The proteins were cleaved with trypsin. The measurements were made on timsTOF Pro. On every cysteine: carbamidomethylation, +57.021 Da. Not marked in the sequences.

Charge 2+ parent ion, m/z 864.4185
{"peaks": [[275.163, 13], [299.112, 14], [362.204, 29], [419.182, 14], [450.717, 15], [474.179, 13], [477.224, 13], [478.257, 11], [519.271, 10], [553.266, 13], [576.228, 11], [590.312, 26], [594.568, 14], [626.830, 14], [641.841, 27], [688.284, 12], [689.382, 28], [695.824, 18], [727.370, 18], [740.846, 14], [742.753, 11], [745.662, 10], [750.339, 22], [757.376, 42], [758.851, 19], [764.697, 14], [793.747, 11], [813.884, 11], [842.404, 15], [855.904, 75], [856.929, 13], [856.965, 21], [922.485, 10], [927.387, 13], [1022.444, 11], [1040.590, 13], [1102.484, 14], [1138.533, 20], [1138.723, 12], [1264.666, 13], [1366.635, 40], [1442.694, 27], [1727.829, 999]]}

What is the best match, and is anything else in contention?
DVACGANHTLVLDSQK
How sure: very strong

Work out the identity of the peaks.
362.204 [y3+], 477.224 [y4+], 590.312 [y5+], 641.841 [y12++], 688.284 [b7+], 689.382 [y6+], 757.376 [y14++], 855.904 [prec-NH3++], 1022.444 [b10-NH3+], 1040.590 [y9+], 1138.533 [b11+], 1264.666 [y12-H2O+], 1366.635 [b13+], 1442.694 [y13+], 1727.829 [prec+]

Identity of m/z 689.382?
The peak at m/z 689.382 is y6+: the last 6 residues (VLDSQK), charge 1+.

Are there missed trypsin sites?
Missed sites: 0.